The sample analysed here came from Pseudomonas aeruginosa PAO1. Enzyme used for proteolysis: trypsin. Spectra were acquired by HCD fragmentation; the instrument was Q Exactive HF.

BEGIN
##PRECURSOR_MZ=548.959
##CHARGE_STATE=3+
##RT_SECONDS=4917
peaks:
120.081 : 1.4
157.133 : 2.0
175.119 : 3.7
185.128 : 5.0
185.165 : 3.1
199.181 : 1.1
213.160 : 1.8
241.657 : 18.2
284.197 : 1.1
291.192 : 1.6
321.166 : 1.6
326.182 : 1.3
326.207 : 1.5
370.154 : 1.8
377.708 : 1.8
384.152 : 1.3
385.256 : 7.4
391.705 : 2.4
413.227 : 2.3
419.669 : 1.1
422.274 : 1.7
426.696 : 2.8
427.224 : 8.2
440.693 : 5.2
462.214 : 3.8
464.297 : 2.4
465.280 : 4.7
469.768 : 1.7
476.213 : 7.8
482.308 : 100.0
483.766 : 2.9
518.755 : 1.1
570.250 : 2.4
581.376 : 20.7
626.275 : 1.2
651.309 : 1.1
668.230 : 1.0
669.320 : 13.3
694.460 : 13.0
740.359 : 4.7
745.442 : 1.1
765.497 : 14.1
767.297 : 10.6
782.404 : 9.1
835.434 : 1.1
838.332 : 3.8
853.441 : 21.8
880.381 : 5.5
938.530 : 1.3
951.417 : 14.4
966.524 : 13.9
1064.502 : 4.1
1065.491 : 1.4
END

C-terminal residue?
Arginine, symbol R.

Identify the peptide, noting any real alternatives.
  AS(ph)GKDEVIALVPPIR: 99%

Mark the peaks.
482.308 → y4+
853.441 → b9-H3PO4+
581.376 → y5+
241.657 → y4++
951.417 → b9+
765.497 → y7+
966.524 → b10-H3PO4+
669.320 → b7-H3PO4+
694.460 → y6+
767.297 → b7+
782.404 → b8-H3PO4+
427.224 → b9-H3PO4++
476.213 → b9++
385.256 → y3+
880.381 → b8+
440.693 → b8++
185.128 → internal-IA
465.280 → y4-NH3+
1064.502 → b10+
175.119 → y1+
185.165 → internal-VI-CO
483.766 → b10-H3PO4++
464.297 → y4-H2O+
570.250 → b6-H3PO4+
391.705 → b8-H3PO4++
157.133 → internal-IA-CO
213.160 → internal-VI
291.192 → y5++
384.152 → b7++
326.182 → b4-H3PO4+
284.197 → internal-VIA
668.230 → b6+

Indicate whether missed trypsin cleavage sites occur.
1 found, after K4.